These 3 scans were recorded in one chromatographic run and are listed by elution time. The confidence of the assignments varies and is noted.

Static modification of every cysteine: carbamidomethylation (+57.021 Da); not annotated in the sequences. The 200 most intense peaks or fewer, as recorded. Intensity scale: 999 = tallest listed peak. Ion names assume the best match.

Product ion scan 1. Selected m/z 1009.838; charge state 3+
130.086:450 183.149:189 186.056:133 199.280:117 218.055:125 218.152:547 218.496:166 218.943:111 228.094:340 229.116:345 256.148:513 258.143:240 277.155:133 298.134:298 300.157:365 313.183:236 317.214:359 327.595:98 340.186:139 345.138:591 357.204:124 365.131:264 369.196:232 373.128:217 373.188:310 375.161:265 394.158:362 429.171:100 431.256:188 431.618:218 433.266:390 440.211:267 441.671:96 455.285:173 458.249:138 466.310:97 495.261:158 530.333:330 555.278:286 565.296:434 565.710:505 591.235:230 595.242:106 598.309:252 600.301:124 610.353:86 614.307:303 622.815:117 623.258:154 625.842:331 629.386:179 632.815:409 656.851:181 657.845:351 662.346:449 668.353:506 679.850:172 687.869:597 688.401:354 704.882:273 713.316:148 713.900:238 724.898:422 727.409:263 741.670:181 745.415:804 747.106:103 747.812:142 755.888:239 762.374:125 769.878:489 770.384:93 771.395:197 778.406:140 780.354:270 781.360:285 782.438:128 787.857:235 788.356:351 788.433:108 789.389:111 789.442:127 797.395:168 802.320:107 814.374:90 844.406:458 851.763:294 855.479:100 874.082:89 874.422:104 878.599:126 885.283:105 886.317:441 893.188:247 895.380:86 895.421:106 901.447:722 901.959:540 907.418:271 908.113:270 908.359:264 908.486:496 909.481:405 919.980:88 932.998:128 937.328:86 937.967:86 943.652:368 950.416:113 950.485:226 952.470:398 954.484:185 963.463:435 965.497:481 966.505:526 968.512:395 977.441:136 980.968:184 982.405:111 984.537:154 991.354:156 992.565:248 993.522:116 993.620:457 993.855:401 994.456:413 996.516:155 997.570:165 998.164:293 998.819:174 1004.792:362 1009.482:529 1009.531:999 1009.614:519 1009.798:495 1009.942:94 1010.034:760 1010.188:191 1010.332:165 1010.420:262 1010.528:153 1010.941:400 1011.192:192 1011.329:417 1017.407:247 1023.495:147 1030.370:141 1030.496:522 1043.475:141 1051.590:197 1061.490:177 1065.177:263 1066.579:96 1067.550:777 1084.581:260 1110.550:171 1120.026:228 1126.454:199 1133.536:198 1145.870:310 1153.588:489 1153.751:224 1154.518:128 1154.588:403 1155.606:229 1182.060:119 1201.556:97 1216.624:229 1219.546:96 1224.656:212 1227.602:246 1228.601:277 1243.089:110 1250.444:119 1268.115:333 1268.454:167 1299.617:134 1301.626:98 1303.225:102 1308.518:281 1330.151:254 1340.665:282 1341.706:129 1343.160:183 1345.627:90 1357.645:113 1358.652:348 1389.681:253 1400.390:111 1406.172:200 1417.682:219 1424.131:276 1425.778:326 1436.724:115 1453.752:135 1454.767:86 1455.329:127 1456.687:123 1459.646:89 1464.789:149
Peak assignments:
130.09,y1-NH3
218.15,y2
229.12,b2
258.14,SAV internal
300.16,b3
317.21,y3
340.19,PLE internal
345.14,DAAS internal
373.19,VCL internal
431.26,y4
440.21,b5-H2O
530.33,y5
555.28,b6
610.35,PLEK[Carbamyl]V internal
614.31,b11++
662.35,b12-NH3++
668.35,b7
688.40,y7
727.41,y8-H2O
745.42,y8
755.89,b14++
770.38,PLEK[Carbamyl]VC internal
787.86,y16++
788.36,y16++ isotope
797.40,b8
844.41,y17++
908.49,y9
909.48,y9 isotope
937.97,b17++
950.49,b9-H2O
965.50,y10
966.51,y10 isotope
968.51,b9
980.97,y19++
1023.50,b19-NH3++
1030.50,y20++
1067.55,b10
1133.54,b21-NH3++
1153.59,y12
1154.59,y12 isotope
1227.60,b11
1228.60,y23-NH3++
1340.67,b12
1357.65,y14
1425.78,a13
1436.72,b13-NH3
1453.75,b13
1454.77,b13 isotope
Suggested sequence: IDAASPLEK[Carbamyl]VCLIGCGFSTGYGSAVNVAK
Probability: 90%
Other contenders: none
Calculated mass: 3026.4841 Da; Intensity explained: 31%; Bond coverage: 21 of 28

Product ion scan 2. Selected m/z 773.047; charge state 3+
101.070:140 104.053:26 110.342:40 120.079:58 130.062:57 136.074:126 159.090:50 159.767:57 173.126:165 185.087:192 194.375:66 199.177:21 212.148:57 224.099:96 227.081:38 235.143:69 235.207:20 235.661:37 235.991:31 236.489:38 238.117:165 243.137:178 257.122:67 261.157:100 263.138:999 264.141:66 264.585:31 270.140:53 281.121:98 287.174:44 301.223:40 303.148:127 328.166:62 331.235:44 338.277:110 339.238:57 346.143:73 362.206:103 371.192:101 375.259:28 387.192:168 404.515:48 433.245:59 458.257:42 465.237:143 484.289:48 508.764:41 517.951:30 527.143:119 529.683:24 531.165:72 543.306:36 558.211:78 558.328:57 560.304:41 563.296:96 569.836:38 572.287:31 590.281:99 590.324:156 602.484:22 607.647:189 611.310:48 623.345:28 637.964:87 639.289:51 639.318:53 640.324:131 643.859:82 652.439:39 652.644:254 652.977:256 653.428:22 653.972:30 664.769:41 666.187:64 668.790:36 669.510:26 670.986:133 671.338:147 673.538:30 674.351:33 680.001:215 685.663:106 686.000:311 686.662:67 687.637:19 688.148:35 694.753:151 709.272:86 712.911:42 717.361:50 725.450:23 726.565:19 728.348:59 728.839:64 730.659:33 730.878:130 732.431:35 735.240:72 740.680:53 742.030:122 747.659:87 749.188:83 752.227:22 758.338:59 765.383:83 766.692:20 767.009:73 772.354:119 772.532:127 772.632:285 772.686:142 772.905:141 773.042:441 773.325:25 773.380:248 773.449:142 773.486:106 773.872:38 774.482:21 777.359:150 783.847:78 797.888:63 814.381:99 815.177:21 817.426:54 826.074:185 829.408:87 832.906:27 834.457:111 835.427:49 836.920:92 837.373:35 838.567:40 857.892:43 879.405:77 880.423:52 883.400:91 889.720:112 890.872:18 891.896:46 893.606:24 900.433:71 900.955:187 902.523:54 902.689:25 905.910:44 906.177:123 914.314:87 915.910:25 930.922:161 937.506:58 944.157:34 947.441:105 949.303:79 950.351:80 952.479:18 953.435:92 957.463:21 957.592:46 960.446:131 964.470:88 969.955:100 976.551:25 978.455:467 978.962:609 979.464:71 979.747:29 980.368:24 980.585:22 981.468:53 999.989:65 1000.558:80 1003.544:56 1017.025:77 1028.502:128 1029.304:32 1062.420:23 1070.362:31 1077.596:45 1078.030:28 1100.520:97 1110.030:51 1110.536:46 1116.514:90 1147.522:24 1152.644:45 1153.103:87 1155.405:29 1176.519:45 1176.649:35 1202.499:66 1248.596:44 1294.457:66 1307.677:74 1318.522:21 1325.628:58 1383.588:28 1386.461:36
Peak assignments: no assignments
Suggested sequence: no peptide assigned

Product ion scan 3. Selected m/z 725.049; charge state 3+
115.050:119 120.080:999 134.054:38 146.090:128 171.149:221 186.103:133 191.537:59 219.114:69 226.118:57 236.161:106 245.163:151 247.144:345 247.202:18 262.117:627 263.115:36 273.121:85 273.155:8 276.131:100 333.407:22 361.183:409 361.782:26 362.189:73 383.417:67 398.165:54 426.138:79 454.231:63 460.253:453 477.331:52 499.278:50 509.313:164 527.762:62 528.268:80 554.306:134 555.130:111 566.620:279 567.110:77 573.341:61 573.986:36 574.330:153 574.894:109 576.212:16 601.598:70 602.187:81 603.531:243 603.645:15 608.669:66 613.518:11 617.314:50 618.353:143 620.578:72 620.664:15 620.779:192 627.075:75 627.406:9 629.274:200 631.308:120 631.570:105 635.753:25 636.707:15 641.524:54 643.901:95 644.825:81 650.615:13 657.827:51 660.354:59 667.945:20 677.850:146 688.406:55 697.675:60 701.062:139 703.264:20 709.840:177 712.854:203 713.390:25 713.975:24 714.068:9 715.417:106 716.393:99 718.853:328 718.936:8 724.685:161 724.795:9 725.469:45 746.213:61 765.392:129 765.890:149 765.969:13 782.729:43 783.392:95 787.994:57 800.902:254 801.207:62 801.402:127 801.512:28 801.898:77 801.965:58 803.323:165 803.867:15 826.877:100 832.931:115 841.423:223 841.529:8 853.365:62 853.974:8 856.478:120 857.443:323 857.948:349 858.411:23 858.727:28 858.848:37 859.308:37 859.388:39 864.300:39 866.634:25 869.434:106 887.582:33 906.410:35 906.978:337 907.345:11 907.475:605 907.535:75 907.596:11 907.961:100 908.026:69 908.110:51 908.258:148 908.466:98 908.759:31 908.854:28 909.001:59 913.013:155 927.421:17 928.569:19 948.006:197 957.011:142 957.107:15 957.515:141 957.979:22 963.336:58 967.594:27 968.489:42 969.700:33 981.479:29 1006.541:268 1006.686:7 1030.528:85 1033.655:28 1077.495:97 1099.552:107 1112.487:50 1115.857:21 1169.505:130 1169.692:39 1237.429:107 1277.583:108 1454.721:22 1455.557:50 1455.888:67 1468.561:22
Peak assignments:
115.05,b1
120.08,imm. F
262.12,b2
361.18,b3
362.19,b3 isotope
460.25,b4
527.76,y9++
528.27,y9++ isotope
573.34,b5
618.35,y5
657.83,y11++
712.85,y12-H2O++
713.39,b7-H2O
765.39,y13++
765.89,y13++ isotope
800.90,y14++
801.40,y14++ isotope
801.90,y14++ 2nd isotope
857.44,y15++
857.95,y15++ isotope
906.98,y16++
907.48,y16++ isotope
948.01,y17-NH3++
1006.54,b9
Suggested sequence: [Carbamyl]-AFVVLASQFLSHDPEQLTK
Probability: 90%
Other contenders: none
Calculated mass: 2172.1215 Da; Intensity explained: 38%; Bond coverage: 10 of 18; Protein's organism: Homo sapiens

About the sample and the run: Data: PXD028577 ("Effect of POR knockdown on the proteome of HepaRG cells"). The sample under study is from Homo sapiens. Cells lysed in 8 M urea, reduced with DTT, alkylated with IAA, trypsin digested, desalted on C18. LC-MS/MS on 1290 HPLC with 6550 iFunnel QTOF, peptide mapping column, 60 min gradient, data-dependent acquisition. The sample: strain: HepaRG; material: differentiated HepaRG cells; genotype: vector control. Digestion was done with trypsin. MS/MS acquired on 6550 iFunnel Q-TOF LC/MS.